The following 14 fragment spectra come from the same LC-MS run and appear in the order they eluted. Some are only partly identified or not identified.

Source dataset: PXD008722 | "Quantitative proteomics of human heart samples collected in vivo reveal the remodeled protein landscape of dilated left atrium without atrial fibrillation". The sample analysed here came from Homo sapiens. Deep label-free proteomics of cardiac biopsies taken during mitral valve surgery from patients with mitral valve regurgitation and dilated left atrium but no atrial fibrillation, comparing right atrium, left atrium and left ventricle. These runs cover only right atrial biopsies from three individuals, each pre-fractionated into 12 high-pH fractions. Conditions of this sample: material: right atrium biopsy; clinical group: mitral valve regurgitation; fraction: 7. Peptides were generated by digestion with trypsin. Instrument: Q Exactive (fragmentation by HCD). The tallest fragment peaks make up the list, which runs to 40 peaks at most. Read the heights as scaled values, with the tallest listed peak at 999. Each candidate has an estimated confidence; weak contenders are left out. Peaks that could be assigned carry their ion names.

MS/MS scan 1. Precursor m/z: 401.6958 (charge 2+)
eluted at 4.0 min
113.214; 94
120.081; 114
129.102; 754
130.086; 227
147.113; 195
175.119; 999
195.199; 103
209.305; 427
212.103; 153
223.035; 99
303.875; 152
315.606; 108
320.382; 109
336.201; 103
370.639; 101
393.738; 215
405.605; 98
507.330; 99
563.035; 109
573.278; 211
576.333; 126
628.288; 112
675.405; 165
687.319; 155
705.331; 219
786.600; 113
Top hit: none found

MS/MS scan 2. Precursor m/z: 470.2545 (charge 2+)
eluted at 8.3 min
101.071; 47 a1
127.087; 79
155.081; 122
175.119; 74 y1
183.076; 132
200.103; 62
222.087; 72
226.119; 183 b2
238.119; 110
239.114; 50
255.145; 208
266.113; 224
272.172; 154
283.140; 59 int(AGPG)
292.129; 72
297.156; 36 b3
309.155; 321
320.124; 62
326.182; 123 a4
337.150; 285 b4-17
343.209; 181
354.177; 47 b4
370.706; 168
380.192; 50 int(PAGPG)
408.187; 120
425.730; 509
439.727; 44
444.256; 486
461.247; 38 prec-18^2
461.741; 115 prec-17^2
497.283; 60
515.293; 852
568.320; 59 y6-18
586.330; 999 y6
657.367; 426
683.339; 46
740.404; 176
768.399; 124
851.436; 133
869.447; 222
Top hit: QPAGPGSGIR
Estimated probability: 0.40

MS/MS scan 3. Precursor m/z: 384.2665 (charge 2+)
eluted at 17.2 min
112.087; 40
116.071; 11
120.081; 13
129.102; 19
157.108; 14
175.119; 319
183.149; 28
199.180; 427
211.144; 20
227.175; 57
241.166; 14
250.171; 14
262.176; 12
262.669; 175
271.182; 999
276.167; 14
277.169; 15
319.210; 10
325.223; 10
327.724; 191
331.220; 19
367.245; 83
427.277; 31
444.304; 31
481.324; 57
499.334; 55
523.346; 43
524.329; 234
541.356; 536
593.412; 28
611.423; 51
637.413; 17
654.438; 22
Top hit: unassigned

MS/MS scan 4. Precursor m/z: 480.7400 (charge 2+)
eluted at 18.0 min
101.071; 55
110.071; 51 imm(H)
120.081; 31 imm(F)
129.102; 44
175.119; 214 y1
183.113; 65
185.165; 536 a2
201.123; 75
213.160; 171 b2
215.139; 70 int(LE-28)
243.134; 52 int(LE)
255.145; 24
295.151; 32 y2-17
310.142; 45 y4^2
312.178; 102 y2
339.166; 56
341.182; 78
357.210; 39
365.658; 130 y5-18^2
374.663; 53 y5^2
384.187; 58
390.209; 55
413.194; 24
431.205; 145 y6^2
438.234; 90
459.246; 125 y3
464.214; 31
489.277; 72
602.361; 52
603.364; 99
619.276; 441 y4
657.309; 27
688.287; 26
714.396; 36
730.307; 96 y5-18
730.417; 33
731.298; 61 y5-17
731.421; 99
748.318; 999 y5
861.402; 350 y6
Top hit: VLEC(+57.02)FHR
Estimated probability: 0.99
PTMs: carbamidomethylation on C4; Chemical formula: C42H65N13O11S; Stretches of unproven order: none

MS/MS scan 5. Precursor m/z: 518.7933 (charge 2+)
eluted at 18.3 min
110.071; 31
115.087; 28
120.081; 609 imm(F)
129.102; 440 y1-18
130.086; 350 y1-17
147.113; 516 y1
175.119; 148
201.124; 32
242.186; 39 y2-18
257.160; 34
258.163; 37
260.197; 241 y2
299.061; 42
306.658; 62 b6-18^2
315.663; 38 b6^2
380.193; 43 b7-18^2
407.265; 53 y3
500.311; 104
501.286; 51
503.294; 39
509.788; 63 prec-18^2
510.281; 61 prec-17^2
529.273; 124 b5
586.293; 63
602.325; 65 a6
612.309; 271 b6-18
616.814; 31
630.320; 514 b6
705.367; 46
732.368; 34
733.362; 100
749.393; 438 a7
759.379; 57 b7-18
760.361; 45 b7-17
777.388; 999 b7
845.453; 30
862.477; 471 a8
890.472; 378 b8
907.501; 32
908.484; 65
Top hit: RETAATFLK
Estimated probability: 0.99
PTMs: none; Chemical formula: C46H77N13O14; Stretches of unproven order: R1-A5

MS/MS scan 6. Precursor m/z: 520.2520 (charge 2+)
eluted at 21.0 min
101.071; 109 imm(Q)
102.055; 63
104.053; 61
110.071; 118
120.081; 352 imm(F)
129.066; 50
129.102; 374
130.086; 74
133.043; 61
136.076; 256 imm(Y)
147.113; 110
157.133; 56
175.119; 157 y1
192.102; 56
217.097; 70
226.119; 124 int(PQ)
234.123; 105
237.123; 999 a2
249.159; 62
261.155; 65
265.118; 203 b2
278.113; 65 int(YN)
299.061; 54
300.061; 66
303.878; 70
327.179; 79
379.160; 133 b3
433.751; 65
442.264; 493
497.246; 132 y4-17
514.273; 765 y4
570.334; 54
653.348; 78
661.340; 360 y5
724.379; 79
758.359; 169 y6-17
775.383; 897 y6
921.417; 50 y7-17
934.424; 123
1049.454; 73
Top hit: TYNFPQNR
Estimated probability: 0.99
PTMs: none; Chemical formula: C46H66N14O14; Stretches of unproven order: T1-Y2, P5-N7

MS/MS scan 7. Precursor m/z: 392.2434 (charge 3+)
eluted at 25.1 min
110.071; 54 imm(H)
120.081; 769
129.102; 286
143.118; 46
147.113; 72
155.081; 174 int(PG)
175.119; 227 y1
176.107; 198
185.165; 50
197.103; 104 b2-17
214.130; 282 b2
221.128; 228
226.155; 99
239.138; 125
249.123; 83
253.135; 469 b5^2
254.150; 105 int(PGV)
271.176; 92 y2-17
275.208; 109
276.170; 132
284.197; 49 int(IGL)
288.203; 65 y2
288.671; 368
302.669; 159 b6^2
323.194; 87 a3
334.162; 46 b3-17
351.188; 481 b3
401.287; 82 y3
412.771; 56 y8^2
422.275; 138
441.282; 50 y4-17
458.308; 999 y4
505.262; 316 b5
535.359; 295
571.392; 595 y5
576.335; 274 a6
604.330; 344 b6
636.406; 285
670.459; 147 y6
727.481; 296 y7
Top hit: GRHPGVIGLLR
Estimated probability: 0.99
PTMs: none; Chemical formula: C52H91N19O12; Stretches of unproven order: G1-R2

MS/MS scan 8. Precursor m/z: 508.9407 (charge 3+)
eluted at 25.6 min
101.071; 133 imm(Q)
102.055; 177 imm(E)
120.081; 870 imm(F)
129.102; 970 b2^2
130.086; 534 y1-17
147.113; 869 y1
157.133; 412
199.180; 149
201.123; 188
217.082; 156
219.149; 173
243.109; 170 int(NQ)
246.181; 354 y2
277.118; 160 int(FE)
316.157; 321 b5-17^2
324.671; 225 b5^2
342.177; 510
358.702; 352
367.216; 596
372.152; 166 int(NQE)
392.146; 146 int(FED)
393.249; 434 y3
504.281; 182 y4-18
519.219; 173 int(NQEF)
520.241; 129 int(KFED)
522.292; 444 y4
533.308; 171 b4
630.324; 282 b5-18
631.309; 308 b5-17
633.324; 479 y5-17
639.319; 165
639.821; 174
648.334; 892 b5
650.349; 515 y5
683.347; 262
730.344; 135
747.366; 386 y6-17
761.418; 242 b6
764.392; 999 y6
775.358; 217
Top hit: KKFEDINQEFVK
Estimated probability: 0.99
PTMs: none; Chemical formula: C70H109N17O21; Stretches of unproven order: F3-E4

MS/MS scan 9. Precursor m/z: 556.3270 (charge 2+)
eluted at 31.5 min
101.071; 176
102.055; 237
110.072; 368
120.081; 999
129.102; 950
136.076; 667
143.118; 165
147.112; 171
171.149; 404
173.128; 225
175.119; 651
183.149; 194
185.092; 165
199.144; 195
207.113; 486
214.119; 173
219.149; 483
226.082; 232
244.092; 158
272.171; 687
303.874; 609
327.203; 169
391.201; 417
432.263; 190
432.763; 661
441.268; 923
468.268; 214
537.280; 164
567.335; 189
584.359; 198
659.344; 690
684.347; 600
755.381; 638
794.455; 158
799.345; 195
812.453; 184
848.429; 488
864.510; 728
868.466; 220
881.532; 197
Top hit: unassigned

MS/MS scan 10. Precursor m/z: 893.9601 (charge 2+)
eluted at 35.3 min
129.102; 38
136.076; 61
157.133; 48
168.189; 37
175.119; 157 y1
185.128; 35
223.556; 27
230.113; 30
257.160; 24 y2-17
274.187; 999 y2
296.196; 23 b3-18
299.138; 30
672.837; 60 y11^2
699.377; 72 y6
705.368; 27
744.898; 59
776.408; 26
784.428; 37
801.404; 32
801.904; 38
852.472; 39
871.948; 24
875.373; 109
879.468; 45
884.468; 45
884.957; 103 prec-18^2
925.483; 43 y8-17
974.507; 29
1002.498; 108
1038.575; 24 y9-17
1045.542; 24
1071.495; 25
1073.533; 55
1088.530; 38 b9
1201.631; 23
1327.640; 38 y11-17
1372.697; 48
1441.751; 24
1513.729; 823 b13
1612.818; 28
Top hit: VTLEC(+57.02)ELSRPNVDVR
Estimated probability: 0.90
PTMs: carbamidomethylation on C5; Chemical formula: C74H127N23O26S; Stretches of unproven order: V1-E4, C5-R9, P10-D13

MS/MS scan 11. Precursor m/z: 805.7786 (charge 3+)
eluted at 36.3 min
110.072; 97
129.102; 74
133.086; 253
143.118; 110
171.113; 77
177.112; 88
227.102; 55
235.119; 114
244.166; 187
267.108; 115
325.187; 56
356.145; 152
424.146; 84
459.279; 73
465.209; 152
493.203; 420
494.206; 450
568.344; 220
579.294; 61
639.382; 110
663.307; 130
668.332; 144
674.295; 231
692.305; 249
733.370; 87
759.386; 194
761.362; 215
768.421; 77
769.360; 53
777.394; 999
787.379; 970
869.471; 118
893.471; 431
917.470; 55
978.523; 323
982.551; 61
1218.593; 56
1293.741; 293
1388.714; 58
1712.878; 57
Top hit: no confident match

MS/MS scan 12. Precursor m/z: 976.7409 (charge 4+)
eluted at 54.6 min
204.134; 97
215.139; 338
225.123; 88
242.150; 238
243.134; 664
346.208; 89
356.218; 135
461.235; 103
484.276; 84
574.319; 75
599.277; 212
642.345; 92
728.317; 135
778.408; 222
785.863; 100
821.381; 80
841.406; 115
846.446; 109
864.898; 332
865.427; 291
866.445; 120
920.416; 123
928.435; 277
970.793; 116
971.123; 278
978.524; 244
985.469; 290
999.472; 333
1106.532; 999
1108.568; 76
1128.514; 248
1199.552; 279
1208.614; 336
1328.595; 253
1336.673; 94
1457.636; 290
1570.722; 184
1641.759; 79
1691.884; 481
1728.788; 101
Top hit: no confident match
A peptide near this m/z would explain some peaks: QLEAEKMELQSALEEAEASLEHEEGK/3 at m/z 976.80, with y2 204.134, b2 242.150, y5 599.277, y6 728.317, y7 841.406, y8 928.435, y9 999.472, y10 1128.514, y11 1199.552, y12 1328.595, y13 1457.636, y14 1570.722, y15 1641.759, y16 1728.788

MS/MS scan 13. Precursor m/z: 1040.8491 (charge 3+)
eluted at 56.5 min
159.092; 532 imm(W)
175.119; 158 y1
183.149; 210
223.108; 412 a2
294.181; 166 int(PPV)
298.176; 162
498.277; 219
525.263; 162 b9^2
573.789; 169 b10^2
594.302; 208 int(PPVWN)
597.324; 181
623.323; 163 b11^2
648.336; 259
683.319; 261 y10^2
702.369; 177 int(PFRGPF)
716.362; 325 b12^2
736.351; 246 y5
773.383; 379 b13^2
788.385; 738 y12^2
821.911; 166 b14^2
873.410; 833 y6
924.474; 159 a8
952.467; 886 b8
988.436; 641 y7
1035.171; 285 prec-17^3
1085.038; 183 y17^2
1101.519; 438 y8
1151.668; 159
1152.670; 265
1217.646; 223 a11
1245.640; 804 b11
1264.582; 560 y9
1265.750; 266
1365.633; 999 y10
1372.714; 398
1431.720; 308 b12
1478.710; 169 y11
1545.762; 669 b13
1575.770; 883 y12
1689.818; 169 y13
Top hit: SYPFRGPFPPVWNPITYLDHNNFWR
Estimated probability: 0.99
PTMs: none; Chemical formula: C152H202N38O35; Stretches of unproven order: S1-F8, N21-W24

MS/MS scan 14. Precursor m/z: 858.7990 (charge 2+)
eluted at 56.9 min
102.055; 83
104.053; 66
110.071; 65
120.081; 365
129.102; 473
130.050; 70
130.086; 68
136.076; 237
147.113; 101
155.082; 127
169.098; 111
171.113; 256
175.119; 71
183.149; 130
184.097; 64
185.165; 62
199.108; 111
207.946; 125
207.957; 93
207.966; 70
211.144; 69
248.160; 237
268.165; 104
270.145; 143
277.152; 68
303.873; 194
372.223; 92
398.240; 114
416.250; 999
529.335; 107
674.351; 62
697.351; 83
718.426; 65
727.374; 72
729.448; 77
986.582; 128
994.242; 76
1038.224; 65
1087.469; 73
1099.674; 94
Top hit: none found